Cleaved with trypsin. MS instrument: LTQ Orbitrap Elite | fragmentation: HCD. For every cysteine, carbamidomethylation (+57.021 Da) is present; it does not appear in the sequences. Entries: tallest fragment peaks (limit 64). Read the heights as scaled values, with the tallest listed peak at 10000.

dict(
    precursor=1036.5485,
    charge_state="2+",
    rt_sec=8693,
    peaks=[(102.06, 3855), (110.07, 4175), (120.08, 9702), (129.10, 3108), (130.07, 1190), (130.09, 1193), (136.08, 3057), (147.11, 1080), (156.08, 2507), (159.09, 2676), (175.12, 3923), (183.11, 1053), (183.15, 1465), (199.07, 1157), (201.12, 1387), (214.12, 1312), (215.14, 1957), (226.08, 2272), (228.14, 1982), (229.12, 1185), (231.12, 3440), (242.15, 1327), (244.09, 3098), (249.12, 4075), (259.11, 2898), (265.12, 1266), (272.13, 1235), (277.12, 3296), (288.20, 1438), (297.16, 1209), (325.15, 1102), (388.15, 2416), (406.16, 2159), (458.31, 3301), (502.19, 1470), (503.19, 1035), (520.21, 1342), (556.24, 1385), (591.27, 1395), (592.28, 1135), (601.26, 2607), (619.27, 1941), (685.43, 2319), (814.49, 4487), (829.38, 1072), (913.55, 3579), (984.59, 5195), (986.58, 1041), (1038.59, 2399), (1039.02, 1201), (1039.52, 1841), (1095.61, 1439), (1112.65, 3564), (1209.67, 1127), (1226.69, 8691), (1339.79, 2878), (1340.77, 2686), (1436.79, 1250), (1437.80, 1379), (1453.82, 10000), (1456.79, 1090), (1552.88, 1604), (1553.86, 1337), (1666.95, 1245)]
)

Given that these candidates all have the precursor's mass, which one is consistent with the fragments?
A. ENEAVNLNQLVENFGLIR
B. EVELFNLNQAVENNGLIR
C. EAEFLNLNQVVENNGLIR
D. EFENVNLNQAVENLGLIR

It's D: EFENVNLNQAVENLGLIR. Matching b and y ions: 4 for A, 4 for B, 3 for C and 17 for D.

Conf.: 99%
Fragment ions:
102.06  a1
120.08  imm F
175.12  y1
201.12  internal VE-CO
214.12  internal NV
226.08  internal EN-H2O
228.14  internal NL
229.12  internal VE
244.09  internal EN
249.12  a2
259.11  b2-H2O
277.12  b2
288.20  y2
388.15  b3-H2O
406.16  b3
458.31  y4
502.19  b4-H2O
503.19  b4-NH3
520.21  b4
601.26  b5-H2O
619.27  b5
685.43  y6
814.49  y7
829.38  b7-NH3
913.55  y8
984.59  y9
1095.61  y10-NH3
1112.65  y10
1209.67  y11-NH3
1226.69  y11
1339.79  y12
1436.79  y13-NH3
1437.80  y13-NH3 isotope
1453.82  y13
1552.88  y14
1666.95  y15